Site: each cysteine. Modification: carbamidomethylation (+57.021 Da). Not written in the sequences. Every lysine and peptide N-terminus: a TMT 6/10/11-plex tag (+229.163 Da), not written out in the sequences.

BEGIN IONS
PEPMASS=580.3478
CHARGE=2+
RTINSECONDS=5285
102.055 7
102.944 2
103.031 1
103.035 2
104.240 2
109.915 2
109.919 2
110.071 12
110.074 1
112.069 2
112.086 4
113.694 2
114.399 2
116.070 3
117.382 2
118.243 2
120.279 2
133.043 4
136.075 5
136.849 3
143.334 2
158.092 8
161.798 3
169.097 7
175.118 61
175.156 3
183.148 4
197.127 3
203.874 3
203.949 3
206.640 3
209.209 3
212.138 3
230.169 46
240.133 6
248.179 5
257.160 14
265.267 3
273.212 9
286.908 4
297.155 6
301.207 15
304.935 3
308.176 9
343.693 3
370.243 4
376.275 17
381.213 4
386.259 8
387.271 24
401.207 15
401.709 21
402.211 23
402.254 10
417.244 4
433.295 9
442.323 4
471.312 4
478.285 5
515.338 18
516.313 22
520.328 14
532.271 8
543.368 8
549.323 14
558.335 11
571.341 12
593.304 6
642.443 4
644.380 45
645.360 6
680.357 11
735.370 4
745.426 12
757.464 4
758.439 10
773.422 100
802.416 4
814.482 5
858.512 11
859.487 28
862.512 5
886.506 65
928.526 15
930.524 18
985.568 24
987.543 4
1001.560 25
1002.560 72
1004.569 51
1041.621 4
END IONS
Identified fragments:
m/z 175.118: y(1)+ +R
m/z 387.271: y(3)+ +LV
m/z 516.313: y(4)+ +E
m/z 645.360: y(5)+ +E
m/z 758.439: y(6)+ +L
m/z 859.487: y(7)+ +T
m/z 301.207: b(1)+ +A
m/z 402.254: b(2)+ +T
m/z 515.338: b(3)+ +L
m/z 644.380: b(4)+ +E
m/z 773.422: b(5)+ +E
m/z 886.506: b(6)+ +L
m/z 985.568: b(7)+ +V
m/z 158.092: y(1)-NH3+
m/z 257.160: y(2)-NH3+
m/z 370.243: y(3)-NH3+
m/z 273.212: a(1)+
m/z 745.426: a(5)+
m/z 858.512: a(6)+
m/z 571.341: precursor-H2O++
m/z 102.055: imm(E)
m/z 112.086: imm(R-NH3)
m/z 230.169: whole tag
Proposed sequence: ATLEELVR (99%)
Elemental formula: C48[13C]4H91N12[15N]O16 | Calculated mass: 1158.6811 Da | Precursor mass error: -0.1 ppm | Matched intensity: 51% | Source protein: Histidine--tRNA ligase, cytoplasmic (HARS1, A0ABI8AAL7) | Position in protein: 5-12

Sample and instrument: organism=Felis catus. The study profiles metabolic reprogramming in the kidneys of domestic cats with spontaneous chronic kidney disease, comparing healthy controls, early-stage (IRIS 1/2) and late-stage (IRIS 3/4) CKD. Renal cortex and medulla proteomes were measured with TMT 6-plex multiplexing, with pooled reference channels in every set, alongside serum metabolomics and tissue RNA-seq. Sample conditions: material: kidney cortex. Digestion enzyme: trypsin. What were the spectra measured on? Orbitrap Fusion Lumos.